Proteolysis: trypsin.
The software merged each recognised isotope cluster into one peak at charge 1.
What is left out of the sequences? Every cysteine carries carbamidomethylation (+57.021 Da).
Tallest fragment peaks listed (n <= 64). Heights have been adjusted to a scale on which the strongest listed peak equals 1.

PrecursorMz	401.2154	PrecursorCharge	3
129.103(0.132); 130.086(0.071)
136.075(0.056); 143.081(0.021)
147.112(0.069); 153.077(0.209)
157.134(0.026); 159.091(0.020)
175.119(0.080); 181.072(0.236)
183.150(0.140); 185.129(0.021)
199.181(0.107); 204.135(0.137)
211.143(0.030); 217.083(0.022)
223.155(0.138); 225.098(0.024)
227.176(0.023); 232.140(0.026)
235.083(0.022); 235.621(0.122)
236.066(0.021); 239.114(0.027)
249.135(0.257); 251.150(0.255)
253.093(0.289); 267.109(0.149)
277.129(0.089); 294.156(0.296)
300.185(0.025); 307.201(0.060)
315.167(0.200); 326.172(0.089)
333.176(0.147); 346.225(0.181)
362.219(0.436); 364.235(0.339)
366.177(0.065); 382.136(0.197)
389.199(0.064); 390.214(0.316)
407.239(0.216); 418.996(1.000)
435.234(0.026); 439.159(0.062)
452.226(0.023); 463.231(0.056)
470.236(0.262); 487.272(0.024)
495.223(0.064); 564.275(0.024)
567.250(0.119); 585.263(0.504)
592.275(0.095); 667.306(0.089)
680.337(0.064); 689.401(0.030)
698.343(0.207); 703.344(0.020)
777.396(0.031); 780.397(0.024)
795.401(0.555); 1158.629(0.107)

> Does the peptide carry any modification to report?
Yes, this peptide carries carbamylation on the N-terminus.

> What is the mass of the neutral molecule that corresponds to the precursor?
With 1.00728 as the proton mass, (m/z − 1.00728) × 3 = 1200.624 Da.

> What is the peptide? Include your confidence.
1. (+43.01)-HLLPIDHEGK - high

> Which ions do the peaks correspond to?
147.11 (y1+ +K); 204.14 (y2+ +G); 333.18 (y3+ +E); 470.24 (y4+ +H); 235.62 (y4++); 585.26 (y5+ +D); 698.34 (y6+ +I); 795.40 (y7+ +P); 181.07 (b1+ +(+43.01)-H); 294.16 (b2+ +L); 407.24 (b3+ +L); 435.23 (b7++); 129.10 (y1-H2O+); 130.09 (y1-NH3+); 315.17 (y3-H2O+); 452.23 (y4-H2O+); 567.25 (y5-H2O+); 680.34 (y6-H2O+); 389.20 (y7-H2O++); 300.19 (b5-H2O++); 153.08 (a1+); 183.15 (internal LP-CO); 199.18 (internal LL-CO); 211.14 (internal LP); 225.10 (internal DH-CO); 227.18 (internal LL); 239.11 (internal HE-CO); 253.09 (internal DH); 267.11 (internal HE); 326.17 (internal PID); 366.18 (internal IDH); 382.14 (internal DHE); 439.16 (internal DHEG); 463.23 (internal PIDH); 495.22 (internal IDHE); 592.28 (internal PIDHE)

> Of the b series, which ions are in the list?
b1, b2, b3 and b7.

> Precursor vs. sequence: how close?
By calculation the m/z is 401.2157, which means an error of -0.6 ppm.

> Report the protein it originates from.
Plastin-2 (LOC118280711, A0A9R0DXQ2, Spodoptera frugiperda), residues 153 to 162; the same sequence is also encoded elsewhere (other genes: 2).